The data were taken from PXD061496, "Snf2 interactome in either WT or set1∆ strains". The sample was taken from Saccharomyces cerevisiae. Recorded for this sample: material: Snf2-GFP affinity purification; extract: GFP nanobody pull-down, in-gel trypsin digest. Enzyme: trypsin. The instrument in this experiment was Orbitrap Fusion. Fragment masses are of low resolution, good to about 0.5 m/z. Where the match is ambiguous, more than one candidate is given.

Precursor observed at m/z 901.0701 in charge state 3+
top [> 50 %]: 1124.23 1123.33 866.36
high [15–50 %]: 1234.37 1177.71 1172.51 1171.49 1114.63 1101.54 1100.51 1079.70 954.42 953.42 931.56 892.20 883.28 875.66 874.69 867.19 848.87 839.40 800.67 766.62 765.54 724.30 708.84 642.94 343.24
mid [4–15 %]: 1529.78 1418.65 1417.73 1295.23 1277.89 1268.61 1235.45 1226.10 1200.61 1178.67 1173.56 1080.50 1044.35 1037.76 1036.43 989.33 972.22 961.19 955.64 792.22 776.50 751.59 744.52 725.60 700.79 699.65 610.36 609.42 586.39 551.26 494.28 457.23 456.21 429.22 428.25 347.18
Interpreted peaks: y3 +LSK at 347.18 | y4 +F at 494.28 | y5 +D at 609.42 | y6 +D at 724.30 | y7 +D at 839.40 | y8 +N at 953.42 | y9 +M[Oxidation] at 1100.51 | y10 +A at 1171.49 | y19++ at 1079.70 | y20++ +S at 1123.33 | b3 +IN[Deamidated]N at 343.24 | b4 +I at 456.21 | b11 at 1200.61 | b13++ +TD at 708.84 | b14 +L at 1529.78 | b14++ at 765.54 | b16++ +AM[Oxidation] at 874.69 | b17++ +N at 931.56 | b21++ at 1177.71 | b22++ +L at 1234.37 | b23++ +S at 1277.89 | b13-H2O++ at 699.65 | b23-H2O++ at 1268.61 | a4 at 428.25 | y10++ or a6 at 586.39 | y8 M+1 at 954.42 | y9 M+1 at 1101.54
Proposed sequence: IN[Deamidated]NISAEDRADTDLAM[Oxidation]NDDDFLSK as its M+1 isotope (0.55); INN[Deamidated]ISAEDRADTDLAM[Oxidation]NDDDFLSK as its M+1 isotope (0.35)
Protein: Transcription regulatory protein SNF2 (SNF2, P22082)
Location: 1418-1441
Taxon: Saccharomyces cerevisiae